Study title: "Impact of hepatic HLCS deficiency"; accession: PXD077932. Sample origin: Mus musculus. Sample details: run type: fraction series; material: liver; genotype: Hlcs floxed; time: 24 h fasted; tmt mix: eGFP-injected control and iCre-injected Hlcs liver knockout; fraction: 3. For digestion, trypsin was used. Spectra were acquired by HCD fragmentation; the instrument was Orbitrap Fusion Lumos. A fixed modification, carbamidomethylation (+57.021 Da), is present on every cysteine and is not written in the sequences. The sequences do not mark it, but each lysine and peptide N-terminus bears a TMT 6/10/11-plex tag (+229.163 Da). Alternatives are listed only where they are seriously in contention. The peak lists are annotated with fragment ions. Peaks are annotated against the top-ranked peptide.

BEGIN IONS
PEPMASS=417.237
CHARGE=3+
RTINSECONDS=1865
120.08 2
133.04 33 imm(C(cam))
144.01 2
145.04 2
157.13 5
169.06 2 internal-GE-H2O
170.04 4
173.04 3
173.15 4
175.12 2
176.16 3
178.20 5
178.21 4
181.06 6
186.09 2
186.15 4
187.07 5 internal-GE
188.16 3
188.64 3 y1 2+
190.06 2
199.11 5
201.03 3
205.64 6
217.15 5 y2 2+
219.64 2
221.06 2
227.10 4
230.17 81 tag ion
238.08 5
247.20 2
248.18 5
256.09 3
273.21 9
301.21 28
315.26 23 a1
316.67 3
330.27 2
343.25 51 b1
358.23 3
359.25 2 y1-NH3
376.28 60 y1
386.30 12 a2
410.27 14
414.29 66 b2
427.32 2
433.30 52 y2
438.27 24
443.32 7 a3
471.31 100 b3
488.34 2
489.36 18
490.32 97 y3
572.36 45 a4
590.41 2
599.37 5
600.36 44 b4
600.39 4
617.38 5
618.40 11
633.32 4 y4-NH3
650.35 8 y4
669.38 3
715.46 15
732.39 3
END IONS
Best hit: LAGECGGK 0.99
Calculated monoisotopic mass: 1248.6902 Da; Intensity explained: 74%; Backbone bonds with an ion: 7 of 7; From protein: Delta-1-pyrroline-5-carboxylate dehydrogenase, mitochondrial (Aldh4a1, Q8CHT0); Location: 310-317